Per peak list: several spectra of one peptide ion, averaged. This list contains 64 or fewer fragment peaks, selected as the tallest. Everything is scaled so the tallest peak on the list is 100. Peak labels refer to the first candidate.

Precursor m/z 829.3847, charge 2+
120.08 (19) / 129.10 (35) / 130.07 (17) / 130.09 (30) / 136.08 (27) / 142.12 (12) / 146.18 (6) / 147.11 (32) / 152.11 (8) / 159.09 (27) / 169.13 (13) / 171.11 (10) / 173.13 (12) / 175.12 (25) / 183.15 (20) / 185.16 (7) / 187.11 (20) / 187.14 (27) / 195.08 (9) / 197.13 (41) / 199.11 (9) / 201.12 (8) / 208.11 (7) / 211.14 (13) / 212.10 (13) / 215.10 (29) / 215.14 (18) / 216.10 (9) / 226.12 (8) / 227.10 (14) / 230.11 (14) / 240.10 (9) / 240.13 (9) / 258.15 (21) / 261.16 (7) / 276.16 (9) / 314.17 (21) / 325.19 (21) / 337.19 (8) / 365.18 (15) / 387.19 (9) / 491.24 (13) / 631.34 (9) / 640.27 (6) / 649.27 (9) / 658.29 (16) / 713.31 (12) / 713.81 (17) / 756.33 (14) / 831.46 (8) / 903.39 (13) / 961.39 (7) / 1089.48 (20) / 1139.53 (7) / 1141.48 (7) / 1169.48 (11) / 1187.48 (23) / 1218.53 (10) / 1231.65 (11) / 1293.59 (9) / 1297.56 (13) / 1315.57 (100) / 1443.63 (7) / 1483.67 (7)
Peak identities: 147.11 -> y1 | 756.33 -> y6 | 903.39 -> y7 | 1089.48 -> y8 | 1218.53 -> y9 | 1315.57 -> y10 | 658.29 -> y10^2+ | 1443.63 -> y11 | 215.14 -> b2 | 129.10 -> y1-H2O | 130.09 -> y1-NH3 | 1297.56 -> y10-H2O | 713.31 -> y11-H2O^2+ | 713.81 -> y11-NH3^2+ | 197.13 -> b2-H2O | 325.19 -> b3-H2O | 187.14 -> a2 | 199.11 -> PE-CO internal | 212.10 -> TQ-H2O internal | 216.10 -> SQ internal | 226.12 -> QP internal | 227.10 -> PE internal | 230.11 -> TQ internal | 120.08 -> imm F | 159.09 -> imm W
Sequences that fit:
- LTQPEWFGWSQEK and a sodium ion in place of a proton (+21.982 Da), position not fixed by the fragments | confident, 99%
From protein: Periplasmic oligopeptide-binding protein OppA (oppA, P23843)

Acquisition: Sample source (organism): Escherichia coli. Fragmentation by HCD.